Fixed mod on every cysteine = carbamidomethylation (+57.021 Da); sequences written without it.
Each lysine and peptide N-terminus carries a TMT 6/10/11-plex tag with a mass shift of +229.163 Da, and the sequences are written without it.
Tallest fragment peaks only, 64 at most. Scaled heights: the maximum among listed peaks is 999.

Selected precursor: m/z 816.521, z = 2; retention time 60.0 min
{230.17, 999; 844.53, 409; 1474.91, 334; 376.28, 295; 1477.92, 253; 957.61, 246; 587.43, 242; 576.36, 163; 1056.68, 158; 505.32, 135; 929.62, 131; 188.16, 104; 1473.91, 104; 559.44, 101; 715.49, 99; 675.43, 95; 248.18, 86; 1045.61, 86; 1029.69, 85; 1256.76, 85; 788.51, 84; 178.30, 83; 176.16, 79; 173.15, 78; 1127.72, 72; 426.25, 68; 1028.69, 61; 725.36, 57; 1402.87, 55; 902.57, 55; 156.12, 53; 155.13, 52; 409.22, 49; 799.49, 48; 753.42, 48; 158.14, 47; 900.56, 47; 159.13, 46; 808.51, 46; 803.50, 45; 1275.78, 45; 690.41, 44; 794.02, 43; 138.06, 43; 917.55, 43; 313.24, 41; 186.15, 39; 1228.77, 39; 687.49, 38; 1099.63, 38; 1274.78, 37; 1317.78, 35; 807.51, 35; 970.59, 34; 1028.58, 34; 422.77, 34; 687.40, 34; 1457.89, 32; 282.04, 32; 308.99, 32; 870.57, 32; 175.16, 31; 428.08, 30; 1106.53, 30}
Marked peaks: 376.28 = y1 | 505.32 = y2 | 576.36 = y3 | 675.43 = y4 | 788.51 = y5 | 917.55 = y6 | 1045.61 = y7 | 587.43 = b1 | 715.49 = b2 | 844.53 = b3 | 957.61 = b4 | 1056.68 = b5 | 1127.72 = b6 | 1256.76 = b7 | 1028.58 = y7-NH3 | 559.44 = a1 | 687.49 = a2 | 929.62 = a4 | 1028.69 = a5 | 1228.77 = a7 | 807.51 = parent-H2O++ | 230.17 = tag ion
Putative peptide: KQEIVAEK, probability 99%
Modifications: only the fixed ones
Calculated monoisotopic mass: 1631.0226 Da
Matched intensity: 58%
Organism: Mus musculus
Precursor neutral mass: 1631.027 Da
Residues whose order the peaks leave open: none

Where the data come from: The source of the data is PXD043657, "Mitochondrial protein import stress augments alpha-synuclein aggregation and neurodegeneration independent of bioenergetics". Biological source: Mus musculus. Recorded for this sample: material: spinal cord, Triton X-100 insoluble fraction; extract: 0.5% Triton X-100 insoluble fraction. Cleavage enzyme: trypsin. Instrument | Orbitrap Fusion Lumos.